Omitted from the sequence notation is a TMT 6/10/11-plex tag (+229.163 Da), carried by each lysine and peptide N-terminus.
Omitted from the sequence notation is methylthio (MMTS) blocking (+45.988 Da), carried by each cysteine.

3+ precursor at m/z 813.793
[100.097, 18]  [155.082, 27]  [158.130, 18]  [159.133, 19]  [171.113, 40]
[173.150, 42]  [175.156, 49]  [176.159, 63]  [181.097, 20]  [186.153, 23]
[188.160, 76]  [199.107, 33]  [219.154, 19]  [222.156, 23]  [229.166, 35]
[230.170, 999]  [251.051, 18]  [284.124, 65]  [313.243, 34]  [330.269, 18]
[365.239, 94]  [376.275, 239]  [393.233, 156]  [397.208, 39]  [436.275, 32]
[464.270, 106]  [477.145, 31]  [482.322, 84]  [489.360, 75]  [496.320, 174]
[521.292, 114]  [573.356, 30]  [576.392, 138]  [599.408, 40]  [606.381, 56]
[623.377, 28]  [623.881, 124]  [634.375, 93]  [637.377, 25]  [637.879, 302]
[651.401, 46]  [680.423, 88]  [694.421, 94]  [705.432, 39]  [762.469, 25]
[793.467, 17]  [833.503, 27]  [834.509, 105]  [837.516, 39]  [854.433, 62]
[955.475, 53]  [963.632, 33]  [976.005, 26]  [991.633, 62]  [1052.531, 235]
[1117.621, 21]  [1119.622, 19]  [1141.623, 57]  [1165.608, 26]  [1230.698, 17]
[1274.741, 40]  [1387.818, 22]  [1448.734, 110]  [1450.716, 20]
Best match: YAGLKPGELPTCESLK
Confidence: confident, 99%
Molecular formula: C101[13C]12H186N21[15N]3O30S2
Matched intensity: 76%
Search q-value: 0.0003
Source protein: Phosphoglycerate mutase (PGAM2, G1U7S4)
Organism: Oryctolagus cuniculus
Precursor neutral mass: 2438.357 Da
Fragment ions:
[100.097, 18] [?]  [155.082, 27] [internal-PG]  [158.130, 18] [?]  [159.133, 19] [?]  [171.113, 40] [internal-GL]
[173.150, 42] [?]  [175.156, 49] [?]  [176.159, 63] [?]  [181.097, 20] [internal-PT-H2O]  [186.153, 23] [?]
[188.160, 76] [?]  [199.107, 33] [internal-PT]  [219.154, 19] [?]  [222.156, 23] [?]  [229.166, 35] [?]
[230.170, 999] [cleaved tag]  [251.051, 18] [internal-TC]  [284.124, 65] [internal-PGE]  [313.243, 34] [?]  [330.269, 18] [?]
[365.239, 94] [a1+]  [376.275, 239] [y1+]  [393.233, 156] [b1+]  [397.208, 39] [internal-PGEL]  [436.275, 32] [a2+]
[464.270, 106] [b2+]  [477.145, 31] [internal-PTCE]  [482.322, 84] [?]  [489.360, 75] [y2+]  [496.320, 174] [b5++]
[521.292, 114] [b3+]  [573.356, 30] [b7++]  [576.392, 138] [y3+]  [599.408, 40] [internal-AGLK]  [606.381, 56] [a4+]
[623.377, 28] [?]  [623.881, 124] [?]  [634.375, 93] [b4+]  [637.377, 25] [?]  [637.879, 302] [b8++]
[651.401, 46] [?]  [680.423, 88] [?]  [694.421, 94] [b9++]  [705.432, 39] [y4+]  [762.469, 25] [?]
[793.467, 17] [b11++]  [833.503, 27] [?]  [834.509, 105] [?]  [837.516, 39] [?]  [854.433, 62] [y5+]
[955.475, 53] [y6+]  [963.632, 33] [a5+]  [976.005, 26] [b14++]  [991.633, 62] [b5+]  [1052.531, 235] [y7+]
[1117.621, 21] [?]  [1119.622, 19] [?]  [1141.623, 57] [?]  [1165.608, 26] [y8+]  [1230.698, 17] [?]
[1274.741, 40] [b8+]  [1387.818, 22] [?]  [1448.734, 110] [y11+]  [1450.716, 20] [?]

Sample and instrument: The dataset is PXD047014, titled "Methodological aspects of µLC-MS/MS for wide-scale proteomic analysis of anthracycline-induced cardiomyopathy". In terms of species, the sample is from Oryctolagus cuniculus. LV myocardium lysed in SDC/urea, TCEP/MMTS, acetone precipitation, Lys-C/trypsin digestion, TMT 10-plex labelling and pooling, high-pH reversed-phase fractionation, microflow (HALO C18, 1 mm) or nanoflow LC on Q Exactive Plus, positive mode MS2. Sample details: strain: New Zealand White; material: left ventricular myocardium; tmt channels: daunorubicin-treated and saline control, 3 animals each. The digesting enzyme was trypsin. Fragmentation was carried out by HCD.